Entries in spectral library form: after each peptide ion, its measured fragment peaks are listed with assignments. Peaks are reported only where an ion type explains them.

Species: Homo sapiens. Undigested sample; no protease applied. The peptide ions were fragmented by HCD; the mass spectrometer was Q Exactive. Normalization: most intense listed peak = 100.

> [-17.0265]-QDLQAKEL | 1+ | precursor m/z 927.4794
84.081 14 K-NH3 immonium
86.097 17 L/I immonium
101.071 11 Q immonium
311.173 6 AKE-H2O internal
312.156 8 a3+
328.195 6 QAK internal
329.181 4 AKE internal
340.150 24 b3+
357.177 12 DLQ internal
389.239 43 y3+
440.212 11 a4+
460.276 28 y4+
468.209 100 b4+
539.246 69 b5+
570.324 7 y5-H2O+
588.335 6 y5+
667.338 6 b6+
701.422 8 y6+
768.389 7 a7+
778.373 15 b7-H2O+
796.383 67 b7+
ID confidence: 0.99

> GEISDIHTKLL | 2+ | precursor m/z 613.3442
86.097 100 L/I immonium
102.055 6 E immonium
110.071 8 H immonium
132.102 16 y1+
159.076 21 a2+
187.071 38 b2+
201.123 9 IS internal
230.150 4 TK internal
245.186 13 y2+
272.160 6 a3+
300.155 11 b3+
367.209 4 HTK internal
373.281 7 y3+
387.187 5 b4+
453.207 6 SDIH internal
454.765 6 y8-H2O++
463.769 9 y8++
474.329 8 y4+
480.296 5 IHTK internal
502.216 4 b5+
520.312 14 y9++
538.790 5 b10-H2O++
547.796 9 b10++
593.378 5 y5-H2O+
604.339 8 p-H2O++
604.828 8 p-NH3++
611.388 13 y5+
724.465 7 y6+
752.360 6 b7+
839.499 7 y7+
853.404 5 b8+
908.517 11 y8-H2O+
926.531 30 y8+
981.503 9 b9+
1039.617 10 y9+
ID confidence: 0.99

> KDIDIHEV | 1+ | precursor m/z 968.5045
84.081 20 K-NH3 immonium
86.097 18 L/I immonium
110.072 12 H immonium
244.130 9 b2+
251.150 19 IH internal
267.109 22 HE internal
357.214 8 b3+
366.178 7 y3-H2O+
380.193 10 IHE internal
384.188 100 y3+
454.228 14 b4-H2O+
472.236 19 b4+
479.266 9 y4-H2O+
497.272 49 y4+
557.331 15 a5+
585.324 56 b5+
612.299 16 y5+
694.387 20 a6+
704.377 9 b6-H2O+
722.383 90 b6+
725.382 29 y6+
823.426 13 a7+
840.414 11 y7+
851.425 93 b7+
950.497 30 p-H2O+
951.484 12 p-NH3+
ID confidence: 0.99